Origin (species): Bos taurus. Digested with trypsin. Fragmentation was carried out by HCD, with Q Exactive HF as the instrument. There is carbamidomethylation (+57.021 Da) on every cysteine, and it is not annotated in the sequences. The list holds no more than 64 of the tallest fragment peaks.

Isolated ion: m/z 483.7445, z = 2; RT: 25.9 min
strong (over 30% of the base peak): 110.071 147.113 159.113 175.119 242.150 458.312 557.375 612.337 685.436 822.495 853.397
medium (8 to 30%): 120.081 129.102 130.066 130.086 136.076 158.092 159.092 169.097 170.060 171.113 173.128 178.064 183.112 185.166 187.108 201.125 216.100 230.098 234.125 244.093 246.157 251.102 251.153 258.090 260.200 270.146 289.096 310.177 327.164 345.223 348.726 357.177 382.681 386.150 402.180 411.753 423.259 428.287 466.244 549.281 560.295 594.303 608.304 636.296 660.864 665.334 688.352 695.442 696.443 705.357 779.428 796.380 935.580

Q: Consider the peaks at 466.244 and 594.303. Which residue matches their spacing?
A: Gap of 128.059 observed, consistent with residue mass 128.059 for glutamine (Q).

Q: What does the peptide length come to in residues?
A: A total of 9 residues.

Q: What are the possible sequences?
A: IGMAQFGSR, probability 99%

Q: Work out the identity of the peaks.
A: 120.081 is imm. F; 158.092 is y1-NH3; 171.113 is b2; 175.119 is y1; 466.244 is y4; 594.303 is y5; 665.334 is y6; 796.380 is y7; 853.397 is y8
Likely interfering peptide: MPCQLHQVIVAR, 3+, precursor 484.59. Ions: 246.157 is y2; 345.223 is y3; 458.312 is y4; 557.375 is y5; 685.436 is y6; 822.495 is y7; 935.580 is y8